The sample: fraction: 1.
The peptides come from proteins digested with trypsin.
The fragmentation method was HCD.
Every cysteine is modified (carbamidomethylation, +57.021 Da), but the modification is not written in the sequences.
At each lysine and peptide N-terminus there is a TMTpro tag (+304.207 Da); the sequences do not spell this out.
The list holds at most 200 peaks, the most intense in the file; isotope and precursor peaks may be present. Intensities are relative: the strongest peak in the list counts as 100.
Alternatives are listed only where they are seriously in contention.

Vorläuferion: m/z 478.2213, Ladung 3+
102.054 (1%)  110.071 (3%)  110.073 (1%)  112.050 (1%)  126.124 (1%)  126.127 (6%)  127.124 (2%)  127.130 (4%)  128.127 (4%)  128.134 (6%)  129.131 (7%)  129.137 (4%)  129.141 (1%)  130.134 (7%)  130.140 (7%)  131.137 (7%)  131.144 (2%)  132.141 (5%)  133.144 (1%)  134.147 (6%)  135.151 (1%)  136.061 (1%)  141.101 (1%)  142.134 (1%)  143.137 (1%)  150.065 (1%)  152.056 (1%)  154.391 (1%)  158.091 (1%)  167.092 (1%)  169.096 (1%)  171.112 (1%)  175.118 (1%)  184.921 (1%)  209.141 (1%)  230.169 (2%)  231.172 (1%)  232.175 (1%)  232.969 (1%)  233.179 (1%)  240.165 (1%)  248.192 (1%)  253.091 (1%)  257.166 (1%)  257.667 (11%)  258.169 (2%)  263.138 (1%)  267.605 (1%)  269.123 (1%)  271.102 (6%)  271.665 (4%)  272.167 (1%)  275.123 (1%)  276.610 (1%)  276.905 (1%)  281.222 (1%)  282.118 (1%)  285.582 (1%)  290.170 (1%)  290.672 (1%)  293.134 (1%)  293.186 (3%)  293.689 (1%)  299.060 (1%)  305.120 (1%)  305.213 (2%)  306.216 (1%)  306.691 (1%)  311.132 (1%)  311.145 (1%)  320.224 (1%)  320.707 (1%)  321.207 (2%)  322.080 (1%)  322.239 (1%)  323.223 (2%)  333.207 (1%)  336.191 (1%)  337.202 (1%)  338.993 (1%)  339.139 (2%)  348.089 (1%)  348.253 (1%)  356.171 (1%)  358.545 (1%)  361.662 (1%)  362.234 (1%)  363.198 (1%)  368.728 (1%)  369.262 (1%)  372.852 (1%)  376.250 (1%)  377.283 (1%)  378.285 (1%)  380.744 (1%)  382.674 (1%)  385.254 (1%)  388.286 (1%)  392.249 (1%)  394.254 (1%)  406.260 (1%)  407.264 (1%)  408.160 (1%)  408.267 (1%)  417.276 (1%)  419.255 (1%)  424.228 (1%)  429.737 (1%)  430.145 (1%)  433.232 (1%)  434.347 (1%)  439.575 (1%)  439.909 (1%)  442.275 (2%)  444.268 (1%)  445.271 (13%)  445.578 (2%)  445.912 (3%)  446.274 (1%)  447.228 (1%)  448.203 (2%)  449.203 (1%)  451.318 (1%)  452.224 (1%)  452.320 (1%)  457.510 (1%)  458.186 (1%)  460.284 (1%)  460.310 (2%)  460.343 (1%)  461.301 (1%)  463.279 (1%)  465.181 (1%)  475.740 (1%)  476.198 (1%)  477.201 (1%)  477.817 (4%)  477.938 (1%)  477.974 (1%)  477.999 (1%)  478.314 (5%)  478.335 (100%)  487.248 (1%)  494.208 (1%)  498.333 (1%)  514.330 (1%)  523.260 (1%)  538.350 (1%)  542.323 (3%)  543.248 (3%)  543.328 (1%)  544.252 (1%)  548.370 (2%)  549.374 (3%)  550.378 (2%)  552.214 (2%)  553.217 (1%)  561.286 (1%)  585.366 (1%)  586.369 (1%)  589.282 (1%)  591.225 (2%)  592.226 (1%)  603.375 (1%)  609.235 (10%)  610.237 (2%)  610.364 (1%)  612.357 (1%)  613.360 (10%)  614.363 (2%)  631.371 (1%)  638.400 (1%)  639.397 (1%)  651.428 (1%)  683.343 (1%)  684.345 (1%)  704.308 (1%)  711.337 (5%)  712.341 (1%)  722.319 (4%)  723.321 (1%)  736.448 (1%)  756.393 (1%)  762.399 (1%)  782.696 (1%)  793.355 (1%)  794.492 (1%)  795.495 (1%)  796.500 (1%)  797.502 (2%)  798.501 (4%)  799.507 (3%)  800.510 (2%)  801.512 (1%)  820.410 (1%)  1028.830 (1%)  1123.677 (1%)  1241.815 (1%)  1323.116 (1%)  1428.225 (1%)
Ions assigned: immonium H 110.071 | tag reporter 126.124 | tag reporter 126.127 | tag reporter 127.124 | tag reporter 127.130 | tag reporter 128.127 | tag reporter 128.134 | tag reporter 129.131 | tag reporter 129.137 | tag reporter 129.141 | tag reporter 130.134 | tag reporter 130.140 | tag reporter 131.137 | tag reporter 131.144 | tag reporter 132.141 | tag reporter 133.144 | tag reporter 134.147 | tag reporter 135.151 | internal PA-CO 141.101 | internal PA 169.096 | internal LG 171.112 | y2-H2O 253.091 | y5-H2O 2+ 267.605 | y2 271.102 | internal HH 275.123 | y5 2+ 276.610 | internal SGH 282.118 | y6 2+ 305.120 | whole tag 305.213 | whole tag M+1 306.216 | internal GSGH 339.139 | a1 348.253 | y7 2+ 361.662 | b1 376.250 | y3 408.160 | b2-H3PO4 445.271 | b2-H3PO4 M+1 446.274 | y4 465.181 | b3-H3PO4 542.323 | b2 543.248 | b3-H3PO4 M+1 543.328 | b2 M+1 544.252 | y5 552.214 | y5 M+1 553.217 | y6-H2O 591.225 | y6-H2O M+1 592.226 | y6 609.235 | y6 M+1 610.237 | b4-H3PO4 613.360 | b4-H3PO4 M+1 614.363 | a4 683.343 | a4 M+1 684.345 | y7-H2O 704.308 | b4 711.337 | b4 M+1 712.341 | y7 722.319 | y7 M+1 723.321 | y8 793.355
Potential peptides:
1) AS[+79.9663]PALGSGHHD (prob. 0.99)
Chemical formula: C51[13C]7H91N16[15N]2O22P | Explained intensity: 40% | Backbone bonds with an ion: 9 of 10 | Termini: one end was not made by the enzyme | Order not shown by the fragments: H10-D11